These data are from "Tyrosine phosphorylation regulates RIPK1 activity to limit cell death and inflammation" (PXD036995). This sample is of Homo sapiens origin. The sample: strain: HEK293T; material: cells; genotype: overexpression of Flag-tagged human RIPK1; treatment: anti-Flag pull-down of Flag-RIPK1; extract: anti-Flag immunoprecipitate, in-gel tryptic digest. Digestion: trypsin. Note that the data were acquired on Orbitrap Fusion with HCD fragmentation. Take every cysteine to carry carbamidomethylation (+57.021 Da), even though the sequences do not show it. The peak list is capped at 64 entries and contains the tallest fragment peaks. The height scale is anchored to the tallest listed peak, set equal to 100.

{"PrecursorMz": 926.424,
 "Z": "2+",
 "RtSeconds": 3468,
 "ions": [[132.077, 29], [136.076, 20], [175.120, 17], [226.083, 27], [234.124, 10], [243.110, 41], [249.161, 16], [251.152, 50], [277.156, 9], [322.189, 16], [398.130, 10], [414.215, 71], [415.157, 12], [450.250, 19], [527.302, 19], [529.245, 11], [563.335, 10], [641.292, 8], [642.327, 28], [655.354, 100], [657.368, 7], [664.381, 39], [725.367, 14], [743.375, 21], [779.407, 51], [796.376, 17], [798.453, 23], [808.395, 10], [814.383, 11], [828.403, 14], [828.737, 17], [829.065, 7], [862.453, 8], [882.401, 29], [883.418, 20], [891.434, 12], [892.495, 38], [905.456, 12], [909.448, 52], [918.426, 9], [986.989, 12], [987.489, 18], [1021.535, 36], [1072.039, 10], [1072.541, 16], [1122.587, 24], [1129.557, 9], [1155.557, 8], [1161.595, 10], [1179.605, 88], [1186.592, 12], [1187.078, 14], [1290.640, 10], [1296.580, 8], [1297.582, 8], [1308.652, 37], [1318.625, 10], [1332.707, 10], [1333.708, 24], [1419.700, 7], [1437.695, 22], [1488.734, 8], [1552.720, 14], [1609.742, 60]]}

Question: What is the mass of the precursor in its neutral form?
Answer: The neutral mass is 1850.833 Da, from (m/z − 1.00728) × 2.

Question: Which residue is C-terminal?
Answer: R (arginine).

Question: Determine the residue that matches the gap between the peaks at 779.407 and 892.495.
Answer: Observed difference: 113.088. Matching residue: leucine or isoleucine (L/I). Residue mass: 113.084.

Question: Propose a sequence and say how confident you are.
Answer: NQGDEEGTEIDTLQFR, probability 0.99

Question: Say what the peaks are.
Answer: 175.120 y1, 322.189 y2, 450.250 y3, 563.335 y4, 664.381 y5, 779.407 y6, 892.495 y7, 1021.535 y8, 1122.587 y9, 1179.605 y10, 1308.652 y11, 1437.695 y12, 1552.720 y13, 1609.742 y14, 243.110 b2, 415.157 b4, 1161.595 y10-H2O, 1290.640 y11-H2O, 796.376 y14-H2O 2+, 226.083 b2-NH3, 398.130 b4-NH3

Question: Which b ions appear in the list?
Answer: b2 and b4.

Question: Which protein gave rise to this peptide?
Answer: DNA-directed RNA polymerases I and III subunit RPAC1 (POLR1C, O15160), residues 126 to 141.